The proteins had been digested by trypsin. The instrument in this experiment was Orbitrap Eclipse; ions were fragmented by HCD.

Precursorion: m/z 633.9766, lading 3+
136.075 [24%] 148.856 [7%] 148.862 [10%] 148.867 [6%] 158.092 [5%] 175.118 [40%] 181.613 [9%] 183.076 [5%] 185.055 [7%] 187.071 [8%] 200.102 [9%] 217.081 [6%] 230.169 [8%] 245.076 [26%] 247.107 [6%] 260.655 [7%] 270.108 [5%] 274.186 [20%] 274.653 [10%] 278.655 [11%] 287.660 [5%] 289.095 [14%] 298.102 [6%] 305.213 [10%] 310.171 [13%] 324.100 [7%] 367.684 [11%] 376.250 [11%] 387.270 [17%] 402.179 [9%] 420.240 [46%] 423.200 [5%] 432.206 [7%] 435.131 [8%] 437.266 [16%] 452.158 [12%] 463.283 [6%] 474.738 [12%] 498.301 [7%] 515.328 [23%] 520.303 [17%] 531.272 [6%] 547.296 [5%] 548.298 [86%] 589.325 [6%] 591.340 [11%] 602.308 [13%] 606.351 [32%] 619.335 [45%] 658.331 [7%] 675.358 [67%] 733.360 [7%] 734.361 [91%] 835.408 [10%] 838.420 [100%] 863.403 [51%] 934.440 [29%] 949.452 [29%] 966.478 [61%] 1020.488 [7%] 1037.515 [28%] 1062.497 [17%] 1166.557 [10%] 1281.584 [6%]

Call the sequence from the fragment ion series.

At charge 3+, a precursor m/z of 633.9766 gives a neutral mass of 1898.908 Da.

y-ion ladder, read starting at the C-terminus, from H2O plus a proton (19.018):
y1 175.118: +156.100 = R
y2 274.186: +99.068 = V
y3 387.270: +113.084 = L/I
y4 515.328: +128.058 = Q
y5 675.358: +160.030 = C(+57.02)
y6 838.420: +163.062 = Y
y7 966.478: +128.058 = Q
y8 1037.515: +71.037 = A
y9 1166.557: +129.042 = E
y10 1281.584: +115.027 = D
Last y ion to MH+: 618.33 = possibly Q + W, after taking off the terminal +304.21 (order not shown)

b series, reading in from the N-terminus, initial value a proton (1.007):
b1 420.240: +419.233 = D with the terminal +304.21
b2 548.298: +128.058 = Q
b3 619.335: +71.037 = A
b4 734.361: +115.026 = D
b5 863.403: +129.042 = E
b6 934.440: +71.037 = A
b7 1062.497: +128.057 = Q

The matched sequence, [TMTpro]-DQADEAQYC[Carbamidomethyl]QLVR, has a theoretical mass of 1898.912 Da. Note that the steps do not separate L from I.

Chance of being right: 0.99
Annotated peaks: y(6) at 838.42, b(4) at 734.36, b(2) at 548.30, y(5) at 675.36, y(7) at 966.48, b(5) at 863.40, b(1) at 420.24, b(3) at 619.34, y(1) at 175.12, b(6) at 934.44, y(7)-NH3 at 949.45, y(8) at 1037.52, int DE at 245.08, imm Y at 136.08, y(4) at 515.33, y(2) at 274.19, b(7) at 1062.50, y(3) at 387.27, a(2) at 520.30, int C[Carbamidomethyl]Q at 289.10, b(3)-NH3 at 602.31, int QYC[Carbamidomethyl] at 452.16, a(3) at 591.34, whole tag at 305.21, a(5) at 835.41, y(9) at 1166.56, int C[Carbamidomethyl]QL at 402.18, int QA at 200.10, int AD at 187.07, y(4)-NH3 at 498.30, y(8)-NH3 at 1020.49, y(5)-NH3 at 658.33, int YC[Carbamidomethyl] at 324.10, b(2)-NH3 at 531.27, y(10) at 1281.58, int DE-CO at 217.08, y(1)-NH3 at 158.09